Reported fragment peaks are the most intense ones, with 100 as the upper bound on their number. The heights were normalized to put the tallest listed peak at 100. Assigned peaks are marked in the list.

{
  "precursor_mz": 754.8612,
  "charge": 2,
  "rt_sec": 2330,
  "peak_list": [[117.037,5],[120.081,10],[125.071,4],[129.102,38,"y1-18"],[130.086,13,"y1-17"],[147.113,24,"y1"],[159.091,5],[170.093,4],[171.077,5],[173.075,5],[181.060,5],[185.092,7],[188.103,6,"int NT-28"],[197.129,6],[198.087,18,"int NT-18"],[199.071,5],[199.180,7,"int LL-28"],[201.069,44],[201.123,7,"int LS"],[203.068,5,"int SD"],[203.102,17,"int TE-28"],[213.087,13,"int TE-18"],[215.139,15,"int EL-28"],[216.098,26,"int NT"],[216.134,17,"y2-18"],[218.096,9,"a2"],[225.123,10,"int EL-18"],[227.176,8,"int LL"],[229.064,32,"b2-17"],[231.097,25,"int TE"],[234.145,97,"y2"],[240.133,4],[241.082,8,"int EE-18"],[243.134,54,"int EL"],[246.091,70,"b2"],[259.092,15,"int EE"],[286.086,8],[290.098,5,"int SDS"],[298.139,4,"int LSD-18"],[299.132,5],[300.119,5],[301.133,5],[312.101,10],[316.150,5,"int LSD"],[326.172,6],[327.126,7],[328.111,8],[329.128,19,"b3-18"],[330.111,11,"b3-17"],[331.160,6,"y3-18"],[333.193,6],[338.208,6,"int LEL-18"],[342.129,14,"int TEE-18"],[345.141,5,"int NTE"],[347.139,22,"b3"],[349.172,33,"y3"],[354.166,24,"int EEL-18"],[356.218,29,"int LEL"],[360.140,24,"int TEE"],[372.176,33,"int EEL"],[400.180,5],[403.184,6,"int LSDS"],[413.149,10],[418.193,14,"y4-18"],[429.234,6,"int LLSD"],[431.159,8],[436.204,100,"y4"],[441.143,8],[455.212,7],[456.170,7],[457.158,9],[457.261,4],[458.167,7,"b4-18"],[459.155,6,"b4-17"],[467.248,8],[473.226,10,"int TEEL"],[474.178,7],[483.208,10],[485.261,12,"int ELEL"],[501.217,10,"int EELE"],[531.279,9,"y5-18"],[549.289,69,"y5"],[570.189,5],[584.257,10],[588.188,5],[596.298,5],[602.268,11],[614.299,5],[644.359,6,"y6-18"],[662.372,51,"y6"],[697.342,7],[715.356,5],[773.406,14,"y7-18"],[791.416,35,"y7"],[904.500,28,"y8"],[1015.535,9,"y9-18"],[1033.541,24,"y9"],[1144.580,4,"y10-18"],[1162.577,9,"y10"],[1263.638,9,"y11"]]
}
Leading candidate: MNTEELELLSDSK
Posterior probability: 99%
PTMs: none
Calculated monoisotopic mass: 1507.7076 Da
Precursor mass error: +0.2 ppm
Observed mass: 1507.708 Da
Order not shown by the fragments: M1-N2

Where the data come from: The sample: run type: standard. Acquired with HCD fragmentation. Sample: chemically synthesised peptides.